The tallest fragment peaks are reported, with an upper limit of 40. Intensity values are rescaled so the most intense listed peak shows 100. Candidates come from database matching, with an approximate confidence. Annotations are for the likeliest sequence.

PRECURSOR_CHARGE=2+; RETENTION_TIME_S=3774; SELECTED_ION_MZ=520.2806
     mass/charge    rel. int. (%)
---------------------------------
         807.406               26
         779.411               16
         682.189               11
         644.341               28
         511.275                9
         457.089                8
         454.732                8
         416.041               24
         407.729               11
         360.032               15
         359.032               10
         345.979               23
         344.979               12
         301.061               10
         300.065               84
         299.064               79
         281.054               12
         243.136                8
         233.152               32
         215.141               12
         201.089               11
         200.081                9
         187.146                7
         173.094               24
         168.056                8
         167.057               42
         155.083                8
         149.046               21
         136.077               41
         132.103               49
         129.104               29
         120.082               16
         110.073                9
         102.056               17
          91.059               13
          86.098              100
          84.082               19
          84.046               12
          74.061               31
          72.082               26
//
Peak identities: immonium L/I = 86.098, y1 = 132.103, immonium Y = 136.077, y2 = 233.152, immonium T = 74.061, b6 = 644.341, b7 = 807.406, immonium E = 102.056, a7 = 779.411, y2-H2O = 215.141, immonium E-H2O = 84.046, precursor-H2O^2 = 511.275, b8^2 = 454.732
ID: RETISGYTL
Assignment confidence: high
Modified residues: none
Monoisotopic mass: 1038.5346 Da
Mass error: +11.6 ppm
Matched intensity: 41%
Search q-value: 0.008
Species: Homo sapiens
Neutral mass: 1038.547 Da
Stretches of unproven order: R1-G6

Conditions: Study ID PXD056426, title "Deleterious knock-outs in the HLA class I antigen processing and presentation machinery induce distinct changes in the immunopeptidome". The sample comes from Homo sapiens. Sample conditions: strain: HAP1; material: cultured cells; extract: HLA class I immunopeptides (W6/32 immunoprecipitation). The workflow contained no protease digestion step. The measurements used Q Exactive HF as the mass spectrometer and HCD for fragmentation.